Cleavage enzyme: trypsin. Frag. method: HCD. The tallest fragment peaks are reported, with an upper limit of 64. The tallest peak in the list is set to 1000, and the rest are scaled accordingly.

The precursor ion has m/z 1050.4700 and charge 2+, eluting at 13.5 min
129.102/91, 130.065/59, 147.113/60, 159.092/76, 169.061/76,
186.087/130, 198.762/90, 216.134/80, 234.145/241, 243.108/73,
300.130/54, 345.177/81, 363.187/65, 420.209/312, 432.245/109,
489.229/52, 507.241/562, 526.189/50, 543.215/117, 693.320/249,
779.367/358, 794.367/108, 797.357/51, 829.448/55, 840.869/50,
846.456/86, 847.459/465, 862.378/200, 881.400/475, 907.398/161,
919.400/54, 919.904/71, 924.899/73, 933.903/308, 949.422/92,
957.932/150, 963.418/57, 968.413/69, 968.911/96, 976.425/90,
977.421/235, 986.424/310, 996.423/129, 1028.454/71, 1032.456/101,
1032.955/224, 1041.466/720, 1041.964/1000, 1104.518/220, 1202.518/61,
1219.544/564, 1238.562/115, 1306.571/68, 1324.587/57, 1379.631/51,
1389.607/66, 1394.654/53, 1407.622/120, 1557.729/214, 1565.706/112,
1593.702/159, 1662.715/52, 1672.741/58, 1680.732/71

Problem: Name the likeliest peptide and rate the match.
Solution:
- GQNQDYRGGKN[Deamidated]STWSGESK - very strong

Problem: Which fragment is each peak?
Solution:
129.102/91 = y1-18, 130.065/59 = ?, 147.113/60 = y1, 159.092/76 = Imm-W, 169.061/76 = b2-17,
186.087/130 = b2, 198.762/90 = ?, 216.134/80 = y2-18, 234.145/241 = y2, 243.108/73 = internal QN,
300.130/54 = b3, 345.177/81 = y3-18, 363.187/65 = y3, 420.209/312 = y4, 432.245/109 = ?,
489.229/52 = y5-18, 507.241/562 = y5, 526.189/50 = b5-17, 543.215/117 = b5, 693.320/249 = y6,
779.367/358 = y14(2+), 794.367/108 = y7, 797.357/51 = b14(2+), 829.448/55 = ?, 840.869/50 = b15(2+),
846.456/86 = ?, 847.459/465 = ?, 862.378/200 = b7, 881.400/475 = y8, 907.398/161 = ?,
919.400/54 = b8, 919.904/71 = ?, 924.899/73 = b17-18(2+), 933.903/308 = b17(2+), 949.422/92 = y17-17(2+),
957.932/150 = y17(2+), 963.418/57 = ?, 968.413/69 = b18-18(2+), 968.911/96 = b18-17(2+), 976.425/90 = b9,
977.421/235 = b18(2+), 986.424/310 = ?, 996.423/129 = y9, 1028.454/71 = ?, 1032.456/101 = ?,
1032.955/224 = ?, 1041.466/720 = parent-18(2+), 1041.964/1000 = parent-17(2+), 1104.518/220 = b10, 1202.518/61 = b11-17,
1219.544/564 = b11, 1238.562/115 = y12, 1306.571/68 = b12, 1324.587/57 = ?, 1379.631/51 = a13,
1389.607/66 = b13-18, 1394.654/53 = y13, 1407.622/120 = b13, 1557.729/214 = y14, 1565.706/112 = a14,
1593.702/159 = b14, 1662.715/52 = b15-18, 1672.741/58 = y15, 1680.732/71 = b15

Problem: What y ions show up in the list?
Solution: y1, y2, y3, y4, y5, y6, y7, y8, y9, y12, y13, y14, y15 and y17.

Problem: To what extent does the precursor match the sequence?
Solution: m/z calculated: 1050.4725. Resulting error: -2.4 ppm.

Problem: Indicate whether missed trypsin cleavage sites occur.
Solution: n = 2; after R7 and K10.

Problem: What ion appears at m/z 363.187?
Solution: That's y3 at m/z 363.187, in other words the last 3 residues (ESK), charge 1+.